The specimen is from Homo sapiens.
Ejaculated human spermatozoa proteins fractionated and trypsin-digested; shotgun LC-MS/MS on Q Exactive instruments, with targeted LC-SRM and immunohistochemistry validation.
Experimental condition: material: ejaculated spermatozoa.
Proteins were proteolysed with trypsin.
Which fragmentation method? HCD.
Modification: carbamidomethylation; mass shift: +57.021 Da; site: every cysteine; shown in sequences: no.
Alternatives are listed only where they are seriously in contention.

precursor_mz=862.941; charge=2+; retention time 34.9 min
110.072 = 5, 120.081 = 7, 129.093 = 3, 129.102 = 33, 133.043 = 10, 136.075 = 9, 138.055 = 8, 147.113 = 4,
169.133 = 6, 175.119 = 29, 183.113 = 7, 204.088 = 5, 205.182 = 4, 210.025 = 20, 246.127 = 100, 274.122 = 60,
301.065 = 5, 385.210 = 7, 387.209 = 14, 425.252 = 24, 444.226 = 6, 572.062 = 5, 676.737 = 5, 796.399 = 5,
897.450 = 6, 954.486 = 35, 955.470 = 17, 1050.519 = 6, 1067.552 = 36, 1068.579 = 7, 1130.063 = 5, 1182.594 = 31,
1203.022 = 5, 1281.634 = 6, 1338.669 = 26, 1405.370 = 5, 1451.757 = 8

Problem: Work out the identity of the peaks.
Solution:
246.127: a2
274.122: b2
1067.552: y9
954.486: y8
1182.594: y10
175.119: y1
1338.669: y12
387.209: b3
133.043: a1
1451.757: y13
385.210: internal IGVD
1050.519: y9-NH3
1281.634: y11
897.450: y7
444.226: b4
796.399: y6
110.072: imm(H)

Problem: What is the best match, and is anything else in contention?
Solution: CLIGVDLGTQENIHR, 99%

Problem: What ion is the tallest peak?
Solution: m/z 246.127 is due to a2, that is, the first 2 residues (CL), charge 1+, minus CO.

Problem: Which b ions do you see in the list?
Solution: b2, b3 and b4.